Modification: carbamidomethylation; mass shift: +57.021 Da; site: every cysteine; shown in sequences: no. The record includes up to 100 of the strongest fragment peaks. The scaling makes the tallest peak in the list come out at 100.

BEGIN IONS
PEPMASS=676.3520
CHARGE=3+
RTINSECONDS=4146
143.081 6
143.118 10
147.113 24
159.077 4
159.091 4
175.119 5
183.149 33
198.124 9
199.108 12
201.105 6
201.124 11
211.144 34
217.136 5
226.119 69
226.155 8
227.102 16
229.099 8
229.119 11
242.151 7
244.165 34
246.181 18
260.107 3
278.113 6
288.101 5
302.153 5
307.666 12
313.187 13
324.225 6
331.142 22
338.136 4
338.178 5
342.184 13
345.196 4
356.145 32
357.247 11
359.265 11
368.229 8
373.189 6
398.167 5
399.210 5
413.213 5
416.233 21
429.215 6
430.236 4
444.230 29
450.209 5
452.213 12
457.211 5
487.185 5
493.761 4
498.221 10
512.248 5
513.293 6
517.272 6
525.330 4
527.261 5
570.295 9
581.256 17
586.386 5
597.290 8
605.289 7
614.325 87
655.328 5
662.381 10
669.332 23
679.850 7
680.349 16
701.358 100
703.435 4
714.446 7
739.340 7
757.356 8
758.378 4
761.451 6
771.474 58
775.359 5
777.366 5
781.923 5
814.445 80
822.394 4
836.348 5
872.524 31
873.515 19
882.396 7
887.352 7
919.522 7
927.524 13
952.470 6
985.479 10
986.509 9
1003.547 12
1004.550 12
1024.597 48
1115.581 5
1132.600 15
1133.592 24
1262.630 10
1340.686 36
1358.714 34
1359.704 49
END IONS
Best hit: IDPMLSTSSAPILSPSTGPR
Conf.: 99%
Modified residues: none | Calculated monoisotopic mass: 2026.0405 Da | Explained intensity: 26% | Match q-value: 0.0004 | Taxon: Sordaria macrospora | Measured neutral mass: 2026.034 Da | Stretches of unproven order: I1-D2, P3-M4, S6-T7, S8-P11, T17-P19
What each peak is:
- y1+ +R, 175.119
- y4+ +TGP, 430.236
- y5+ +S, 517.272
- y6+ +P, 614.325
- y6++, 307.666
- y7+ +S, 701.358
- y8+ +L, 814.445
- y9+ +I, 927.524
- b2+ +ID, 229.119
- b4+ +PM, 457.211
- b5+ +L, 570.295
- b7+ +ST, 758.378
- y4-NH3+, 413.213
- y8-NH3++, 399.210
- a2+, 201.124
- a4+, 429.215
- internal PIL, 324.225
- internal PML, 342.184

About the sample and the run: The analysed material came from Sordaria macrospora. Recorded for this sample: strain: R19027 (wild type); genotype: wild type; genome: PRJNA391581; material: mycelium; time: 7 days; medium: BMM liquid medium; method: trypsin digestion, pH 8. The digest was prepared with trypsin.